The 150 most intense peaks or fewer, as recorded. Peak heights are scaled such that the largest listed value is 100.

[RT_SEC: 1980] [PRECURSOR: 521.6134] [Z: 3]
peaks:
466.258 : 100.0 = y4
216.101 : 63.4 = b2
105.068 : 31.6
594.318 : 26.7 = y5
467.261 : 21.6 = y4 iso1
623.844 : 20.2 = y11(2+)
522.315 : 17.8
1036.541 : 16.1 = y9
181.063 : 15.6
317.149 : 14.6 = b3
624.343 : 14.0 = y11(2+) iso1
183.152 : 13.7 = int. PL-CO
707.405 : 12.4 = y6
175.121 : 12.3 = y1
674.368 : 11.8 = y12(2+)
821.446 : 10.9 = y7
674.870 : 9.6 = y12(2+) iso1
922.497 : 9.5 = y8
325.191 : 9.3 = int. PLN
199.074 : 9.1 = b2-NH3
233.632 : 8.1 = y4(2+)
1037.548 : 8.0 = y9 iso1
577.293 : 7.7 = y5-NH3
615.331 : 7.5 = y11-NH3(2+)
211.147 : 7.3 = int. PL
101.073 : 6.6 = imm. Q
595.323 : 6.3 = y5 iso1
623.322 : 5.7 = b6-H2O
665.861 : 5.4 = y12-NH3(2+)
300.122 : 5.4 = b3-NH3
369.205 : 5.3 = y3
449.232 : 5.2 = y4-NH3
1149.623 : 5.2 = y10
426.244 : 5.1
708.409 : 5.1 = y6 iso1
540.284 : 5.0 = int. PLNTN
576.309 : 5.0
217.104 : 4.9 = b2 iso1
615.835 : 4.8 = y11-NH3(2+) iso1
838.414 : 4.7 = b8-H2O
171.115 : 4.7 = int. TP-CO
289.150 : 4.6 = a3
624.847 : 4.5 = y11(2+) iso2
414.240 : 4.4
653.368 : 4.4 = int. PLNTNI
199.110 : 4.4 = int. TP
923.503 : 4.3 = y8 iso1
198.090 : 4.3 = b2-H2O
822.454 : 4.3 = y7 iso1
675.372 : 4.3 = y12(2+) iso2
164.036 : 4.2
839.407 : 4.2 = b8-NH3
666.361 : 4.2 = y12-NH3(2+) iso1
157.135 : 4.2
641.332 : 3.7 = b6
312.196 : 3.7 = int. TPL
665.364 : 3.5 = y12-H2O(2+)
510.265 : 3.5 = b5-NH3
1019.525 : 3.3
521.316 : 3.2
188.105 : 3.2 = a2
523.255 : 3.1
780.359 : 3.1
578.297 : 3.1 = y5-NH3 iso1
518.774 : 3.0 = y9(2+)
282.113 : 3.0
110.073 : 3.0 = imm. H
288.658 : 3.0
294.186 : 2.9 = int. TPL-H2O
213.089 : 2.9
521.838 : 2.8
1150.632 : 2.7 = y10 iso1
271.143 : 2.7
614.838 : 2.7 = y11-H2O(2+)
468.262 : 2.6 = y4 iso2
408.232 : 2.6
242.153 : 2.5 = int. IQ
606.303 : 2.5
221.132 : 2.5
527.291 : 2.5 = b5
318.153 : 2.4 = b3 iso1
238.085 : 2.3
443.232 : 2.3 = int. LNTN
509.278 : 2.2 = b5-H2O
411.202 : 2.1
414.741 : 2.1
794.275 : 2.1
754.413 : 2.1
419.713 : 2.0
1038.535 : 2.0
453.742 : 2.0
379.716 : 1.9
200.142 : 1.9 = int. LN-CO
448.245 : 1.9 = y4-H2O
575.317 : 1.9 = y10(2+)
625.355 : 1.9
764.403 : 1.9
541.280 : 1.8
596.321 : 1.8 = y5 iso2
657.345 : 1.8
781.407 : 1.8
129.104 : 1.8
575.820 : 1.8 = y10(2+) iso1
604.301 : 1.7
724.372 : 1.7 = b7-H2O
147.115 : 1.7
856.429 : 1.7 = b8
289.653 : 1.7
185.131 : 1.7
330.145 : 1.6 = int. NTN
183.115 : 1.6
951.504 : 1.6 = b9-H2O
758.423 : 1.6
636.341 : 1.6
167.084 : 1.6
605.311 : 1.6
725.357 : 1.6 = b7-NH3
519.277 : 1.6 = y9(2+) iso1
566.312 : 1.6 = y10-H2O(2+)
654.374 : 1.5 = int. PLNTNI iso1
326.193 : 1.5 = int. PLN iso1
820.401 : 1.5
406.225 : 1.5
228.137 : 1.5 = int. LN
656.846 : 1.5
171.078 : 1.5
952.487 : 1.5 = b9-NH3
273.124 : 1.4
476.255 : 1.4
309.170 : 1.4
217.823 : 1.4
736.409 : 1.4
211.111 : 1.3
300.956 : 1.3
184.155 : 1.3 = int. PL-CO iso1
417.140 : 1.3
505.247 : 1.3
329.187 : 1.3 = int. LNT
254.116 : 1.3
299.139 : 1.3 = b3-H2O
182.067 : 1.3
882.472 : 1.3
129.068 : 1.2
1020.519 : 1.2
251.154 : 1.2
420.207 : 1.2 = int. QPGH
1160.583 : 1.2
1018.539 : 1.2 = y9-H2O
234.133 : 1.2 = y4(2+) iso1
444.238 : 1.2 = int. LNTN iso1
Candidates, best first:
#1 SQTPLNTNIQPGHR: almost certain
Chemical formula: C65H107N23O22; Bond coverage: 11 of 13; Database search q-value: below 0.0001; Residues whose order the peaks leave open: S1-Q2, G12-H13

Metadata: Recorded for this sample: material: bacterial cells; medium: meat simulation medium; time: exponential growth phase. Proteins were subjected to digestion with trypsin. Precursors were fragmented using HCD; instrument: Q Exactive HF-X.